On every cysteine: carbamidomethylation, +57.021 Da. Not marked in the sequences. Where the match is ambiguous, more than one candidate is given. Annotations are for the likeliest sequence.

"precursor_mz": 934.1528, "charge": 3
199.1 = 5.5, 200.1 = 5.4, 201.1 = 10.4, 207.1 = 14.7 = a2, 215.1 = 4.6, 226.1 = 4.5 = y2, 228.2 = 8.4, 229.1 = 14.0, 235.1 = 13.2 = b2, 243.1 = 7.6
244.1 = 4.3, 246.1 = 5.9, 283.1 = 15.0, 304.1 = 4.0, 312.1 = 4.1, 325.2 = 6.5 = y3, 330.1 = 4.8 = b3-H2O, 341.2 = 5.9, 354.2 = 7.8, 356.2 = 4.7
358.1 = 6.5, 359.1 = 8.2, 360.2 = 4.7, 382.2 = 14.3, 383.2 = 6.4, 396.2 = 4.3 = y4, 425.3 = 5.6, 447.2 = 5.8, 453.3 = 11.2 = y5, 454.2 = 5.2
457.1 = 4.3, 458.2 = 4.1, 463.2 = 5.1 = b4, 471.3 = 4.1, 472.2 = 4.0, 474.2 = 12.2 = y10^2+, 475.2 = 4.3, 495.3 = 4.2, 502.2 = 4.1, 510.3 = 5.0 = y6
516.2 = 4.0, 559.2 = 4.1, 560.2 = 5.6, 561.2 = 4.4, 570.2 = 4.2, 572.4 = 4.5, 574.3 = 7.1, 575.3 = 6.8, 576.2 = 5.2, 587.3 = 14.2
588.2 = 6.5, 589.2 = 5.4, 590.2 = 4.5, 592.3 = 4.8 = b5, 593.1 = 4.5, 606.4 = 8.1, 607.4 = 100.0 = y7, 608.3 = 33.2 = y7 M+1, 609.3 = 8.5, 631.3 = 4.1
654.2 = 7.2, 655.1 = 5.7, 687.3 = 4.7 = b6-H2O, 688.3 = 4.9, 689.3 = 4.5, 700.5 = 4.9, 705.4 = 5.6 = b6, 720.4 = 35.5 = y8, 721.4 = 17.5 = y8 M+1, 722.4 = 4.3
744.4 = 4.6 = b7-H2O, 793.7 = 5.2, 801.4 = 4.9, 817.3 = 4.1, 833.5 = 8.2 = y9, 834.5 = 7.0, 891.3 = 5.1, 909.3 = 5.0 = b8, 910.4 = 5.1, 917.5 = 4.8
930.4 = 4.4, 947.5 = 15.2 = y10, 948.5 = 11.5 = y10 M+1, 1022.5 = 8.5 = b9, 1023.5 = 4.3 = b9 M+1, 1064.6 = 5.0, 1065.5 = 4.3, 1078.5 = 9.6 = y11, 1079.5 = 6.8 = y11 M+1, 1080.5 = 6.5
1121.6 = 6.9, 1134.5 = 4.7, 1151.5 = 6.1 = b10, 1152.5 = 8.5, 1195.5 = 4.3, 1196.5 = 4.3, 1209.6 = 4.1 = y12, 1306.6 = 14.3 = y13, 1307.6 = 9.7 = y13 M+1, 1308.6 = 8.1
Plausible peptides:
1) SFLDELGFLEIETPMMNIIPGGAVAK(+8) (firm)
Elemental formula: C121[13C]6H202N26[15N]2O38S2 | Theoretical neutral mass: 2799.4318 Da | Order not fixed by the main ion series: S1-F2, L3-D4, G7-F8, I11-T13, A25-K26

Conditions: The sample was sourced from Homo sapiens. Measurements were performed with Orbitrap Fusion as the instrument. Fragment m/z values are accurate only to about 0.5.